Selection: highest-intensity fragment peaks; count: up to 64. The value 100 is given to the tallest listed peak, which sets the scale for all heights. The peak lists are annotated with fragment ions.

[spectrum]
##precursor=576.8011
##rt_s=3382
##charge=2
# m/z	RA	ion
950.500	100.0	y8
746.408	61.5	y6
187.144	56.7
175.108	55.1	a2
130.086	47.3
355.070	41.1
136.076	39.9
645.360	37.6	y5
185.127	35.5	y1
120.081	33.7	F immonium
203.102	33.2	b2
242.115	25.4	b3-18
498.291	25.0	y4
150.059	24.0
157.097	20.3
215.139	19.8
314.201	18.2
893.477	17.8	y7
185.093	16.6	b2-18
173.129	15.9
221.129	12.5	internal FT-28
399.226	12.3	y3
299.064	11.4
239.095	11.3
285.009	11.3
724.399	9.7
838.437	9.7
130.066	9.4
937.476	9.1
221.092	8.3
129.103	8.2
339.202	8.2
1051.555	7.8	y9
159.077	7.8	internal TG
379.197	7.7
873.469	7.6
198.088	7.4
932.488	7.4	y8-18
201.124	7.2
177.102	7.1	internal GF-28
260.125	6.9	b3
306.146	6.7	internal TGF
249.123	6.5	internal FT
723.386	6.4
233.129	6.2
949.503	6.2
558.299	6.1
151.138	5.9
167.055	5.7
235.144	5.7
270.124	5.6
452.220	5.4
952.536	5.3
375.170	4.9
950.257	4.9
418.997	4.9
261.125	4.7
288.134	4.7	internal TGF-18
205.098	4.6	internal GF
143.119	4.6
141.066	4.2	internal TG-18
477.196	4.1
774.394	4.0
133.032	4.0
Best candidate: TTGFTFVVDR[Label:13C(6)15N(4)] (confidence 99%)
Modifications: a heavy SILAC label on R10 | Formula: C46[13C]6H79N9[15N]4O16 | Cleavages seen: 8 of 9 | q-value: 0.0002 | Protein match: Lysocardiolipin acyltransferase 1 (LCLAT1, Q6UWP7) | Organism: Homo sapiens | Neutral mass: 1151.588 Da | Residues whose order the peaks leave open: V8-D9

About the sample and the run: The biological source of the sample is Homo sapiens. Sample details: strain: HAP1; material: cells; dose: 5 µM; time: 4 hours; extract: diGly (ubiquitin remnant) peptide enrichment. The digestion used trypsin. MS/MS on Q Exactive Plus, fragmentation by HCD.